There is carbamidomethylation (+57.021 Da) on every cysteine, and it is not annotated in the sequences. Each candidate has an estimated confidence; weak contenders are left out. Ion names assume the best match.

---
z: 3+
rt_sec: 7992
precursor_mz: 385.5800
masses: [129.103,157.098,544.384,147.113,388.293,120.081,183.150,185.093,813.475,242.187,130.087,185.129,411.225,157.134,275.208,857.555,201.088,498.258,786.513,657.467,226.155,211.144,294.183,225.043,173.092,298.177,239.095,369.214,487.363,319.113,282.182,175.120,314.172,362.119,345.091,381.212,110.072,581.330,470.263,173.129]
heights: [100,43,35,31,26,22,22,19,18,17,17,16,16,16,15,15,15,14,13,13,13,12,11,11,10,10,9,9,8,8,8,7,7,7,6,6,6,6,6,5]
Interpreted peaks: y1+ = 147.113, y2+ = 275.208, y3+ = 388.293, y4+ = 487.363, y5+ = 544.384, y6+ = 657.467, y7+ = 786.513, y8+ = 857.555, b2+ = 185.093, b3+ = 298.177, b4+ = 369.214, b5+ = 498.258, y1-H2O+ = 129.103, y1-NH3+ = 130.087, a2+ = 157.098, a5+ = 470.263, internal LA-CO = 157.134, internal AE-CO = 173.092, internal PL-CO = 183.150, internal LA = 185.129, internal AE = 201.088, internal PL = 211.144, internal LK = 242.187, internal PLA = 282.182, internal LAE = 314.172, internal PLAE = 411.225, internal PLAELG = 581.330
Proposed peptide: SPLAELGVLKK (probable, 90%)
Mods: none
Formula: C53H95N13O15
Monoisotopic mass: 1153.7071 Da
Precursor error: +9.6 ppm
Explained intensity: 80%
Cleavages seen: 9 of 10
Organism: Homo sapiens
Measured neutral mass: 1153.718 Da
Residues whose order the peaks leave open: S1-P2

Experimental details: The analysed material came from Homo sapiens. Recorded for this sample: strain: HEK293T; material: cells; method: Q Exactive, data-dependent MS/MS. For digestion, trypsin was used. Fragmentation technique: HCD.